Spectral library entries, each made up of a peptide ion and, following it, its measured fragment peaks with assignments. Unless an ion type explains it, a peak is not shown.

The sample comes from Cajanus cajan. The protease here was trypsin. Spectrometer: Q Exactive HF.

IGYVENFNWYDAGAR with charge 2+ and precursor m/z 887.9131
(136.076, 100) <imm(Y)>
(374.214, 62) <y4>
(1342.580, 55) <y11>
(952.425, 47) <y8>
(1213.536, 39) <y10>
(1099.495, 32) <y9>
(334.176, 31) <b3>
(838.384, 28) <y7>
(652.304, 26) <y6>
(489.240, 19) <y5>
(175.119, 18) <y1>
(221.092, 15) <internal GY>
(235.144, 14) <internal YV-CO>
(1441.645, 12) <y12>
(1196.515, 10) <y10-NH3>
(1325.554, 9) <y11-NH3>
(320.160, 9) <internal GYV>
(303.178, 9) <y3>
(1324.571, 8) <y11-H2O>
(159.091, 7) <imm(W)>
(200.103, 7) <internal AGA>
(229.119, 7) <internal VE>
(171.113, 4) <b2>
(193.097, 4) <internal GY-CO>
(201.123, 4) <internal VE-CO>
(935.402, 4) <y8-NH3>
(244.093, 3) <internal EN>
(263.138, 3) <internal YV>
(449.203, 3) <internal GYVE>
(158.092, 3) <y1-NH3>
(1661.719, 3) <y14>
(343.160, 3) <internal VEN>
(635.283, 2) <y6-NH3>
(659.298, 2) <b6-NH3>
Match confidence: near certain

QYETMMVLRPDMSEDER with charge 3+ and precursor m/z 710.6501
(304.162, 100) <y2>
(739.343, 30) <y12++>
(175.119, 28) <y1>
(136.076, 28) <imm(Y)>
(919.907, 28) <y15++>
(855.386, 26) <y14++>
(978.381, 25) <y8>
(766.301, 23) <y6>
(804.863, 20) <y13++>
(673.819, 20) <y11++>
(274.119, 19) <b2-H2O>
(275.103, 14) <b2-NH3>
(624.287, 13) <y10++>
(264.134, 12) <a2>
(213.087, 11) <internal PD>
(505.193, 10) <b4-NH3>
(704.645, 8) <p-H2O+++>
(910.906, 7) <y15-H2O++>
(403.161, 7) <b3-H2O>
(287.135, 6) <y2-NH3>
(404.145, 6) <b3-NH3>
(1001.440, 5) <y16++>
(419.189, 3) <y3>
(635.258, 3) <y5>
(904.887, 3) <b15-H2O++>
(675.229, 3) <internal PDMSED>
(344.127, 2) <internal PDM>
(185.093, 2) <internal PD-CO>
(233.095, 2) <internal TM>
Match confidence: near certain

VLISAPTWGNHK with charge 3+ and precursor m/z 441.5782
(185.165, 100) <a2>
(839.415, 78) <y7>
(742.363, 52) <y6>
(641.315, 49) <y5>
(420.212, 47) <y7++>
(183.113, 40) <internal IS-H2O>
(997.483, 35) <y9>
(455.236, 30) <y4>
(213.160, 29) <b2>
(199.180, 28) <internal LI-CO>
(159.091, 22) <imm(W)>
(171.113, 19) <internal PT-CO>
(284.172, 19) <y2>
(821.405, 18) <y7-H2O>
(201.123, 17) <internal IS>
(910.453, 15) <y8>
(693.310, 14) <internal PTWGNH>
(199.108, 14) <internal PT>
(822.392, 14) <y7-NH3>
(147.113, 13) <y1>
(266.161, 13) <y2-H2O>
(173.128, 12) <internal IS-CO>
(131.082, 12) <internal SA-CO>
(724.352, 11) <y6-H2O>
(624.289, 10) <y5-NH3>
(438.208, 9) <y4-NH3>
(979.473, 9) <y9-H2O>
(227.175, 8) <internal LI>
(398.214, 8) <y3>
(130.086, 8) <y1-NH3>
(411.206, 8) <y7-H2O++>
(725.341, 7) <y6-NH3>
(159.076, 7) <internal SA>
(495.210, 7) <internal WGNH>
(309.129, 6) <internal GNH>
(411.699, 6) <y7-NH3++>
(556.251, 4) <internal PTWGN>
(980.464, 4) <y9-NH3>
(381.187, 3) <y3-NH3>
(181.097, 3) <internal PT-H2O>
Match confidence: near certain

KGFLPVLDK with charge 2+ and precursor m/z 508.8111
(571.345, 100) <y5>
(262.140, 62) <y2>
(888.520, 58) <y8>
(375.224, 51) <y3>
(197.128, 50) <internal PV>
(147.113, 48) <y1>
(446.276, 45) <b4>
(425.240, 41) <internal PVLD>
(130.086, 38) <y1-NH3>
(310.213, 38) <internal LPV>
(642.397, 35) <b6>
(169.133, 33) <internal PV-CO>
(316.165, 19) <b3-NH3>
(418.281, 18) <a4>
(684.429, 17) <y6>
(831.497, 14) <y7>
(169.097, 14) <b2-NH3>
(614.403, 13) <a6>
(429.249, 12) <b4-NH3>
(318.181, 11) <internal GFL>
(553.334, 10) <y5-H2O>
(333.192, 10) <b3>
(315.182, 10) <b3-H2O>
(755.481, 9) <b7>
(870.508, 8) <b8>
(500.297, 8) <p-NH3++>
(474.293, 8) <y4>
(244.130, 8) <y2-H2O>
(428.265, 8) <b4-H2O>
(245.114, 8) <y2-NH3>
(205.097, 8) <internal GF>
(415.234, 7) <internal GFLP>
(357.213, 4) <y3-H2O>
Match confidence: near certain

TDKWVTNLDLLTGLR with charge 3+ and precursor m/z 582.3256
(446.272, 100) <y4>
(559.355, 95) <y5>
(787.468, 90) <y7>
(672.442, 88) <y6>
(175.119, 59) <y1>
(159.091, 55) <imm(W)>
(345.224, 35) <y3>
(630.325, 28) <b5>
(531.256, 26) <b4>
(201.123, 25) <internal VT>
(900.553, 15) <y8>
(158.092, 12) <y1-NH3>
(229.118, 9) <internal LD>
(345.177, 9) <b3>
(513.243, 9) <b4-H2O>
(328.198, 9) <y3-NH3>
(731.372, 8) <b6>
(541.347, 8) <y5-H2O>
(217.083, 7) <b2>
(183.113, 7) <internal VT-H2O>
Match confidence: near certain